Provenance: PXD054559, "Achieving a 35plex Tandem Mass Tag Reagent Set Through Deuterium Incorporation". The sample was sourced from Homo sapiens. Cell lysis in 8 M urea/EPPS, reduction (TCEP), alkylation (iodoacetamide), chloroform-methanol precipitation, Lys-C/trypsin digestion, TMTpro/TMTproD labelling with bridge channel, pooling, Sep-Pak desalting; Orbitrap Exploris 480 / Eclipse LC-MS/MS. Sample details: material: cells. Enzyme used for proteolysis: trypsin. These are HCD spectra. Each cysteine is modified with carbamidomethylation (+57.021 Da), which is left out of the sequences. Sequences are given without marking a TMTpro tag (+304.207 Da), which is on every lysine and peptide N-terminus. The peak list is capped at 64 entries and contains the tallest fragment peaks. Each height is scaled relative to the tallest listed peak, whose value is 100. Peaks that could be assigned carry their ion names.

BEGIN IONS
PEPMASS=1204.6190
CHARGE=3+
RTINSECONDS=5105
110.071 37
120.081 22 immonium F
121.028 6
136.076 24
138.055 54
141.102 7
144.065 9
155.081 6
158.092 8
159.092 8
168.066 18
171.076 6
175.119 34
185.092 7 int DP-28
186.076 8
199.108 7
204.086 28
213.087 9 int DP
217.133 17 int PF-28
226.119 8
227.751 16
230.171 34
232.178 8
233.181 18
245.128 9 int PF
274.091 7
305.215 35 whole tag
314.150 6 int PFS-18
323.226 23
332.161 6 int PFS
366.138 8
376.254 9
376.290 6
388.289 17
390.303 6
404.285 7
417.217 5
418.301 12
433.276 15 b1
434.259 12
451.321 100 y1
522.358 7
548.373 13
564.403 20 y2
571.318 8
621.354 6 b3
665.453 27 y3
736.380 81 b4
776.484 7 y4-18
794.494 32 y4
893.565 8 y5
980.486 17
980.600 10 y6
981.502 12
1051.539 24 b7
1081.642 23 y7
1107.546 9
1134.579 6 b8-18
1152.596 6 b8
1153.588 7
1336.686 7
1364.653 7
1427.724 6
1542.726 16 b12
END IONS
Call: QSTDPFATSSTDPFSAANNSSITSVETLK (0.99)
Modified residues: only the fixed ones
Molecular formula: C143[13C]14H249N35[15N]4O57
Calculated monoisotopic mass: 3610.8136 Da
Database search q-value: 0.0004
Source protein: Epidermal growth factor receptor substrate 15 (EPS15, P42566)
Position in protein: 661-689
Organism: Homo sapiens
Observed mass: 3610.835 Da
Order not fixed by the main ion series: S2-T3, P5-A7, S9-D12, P13-I22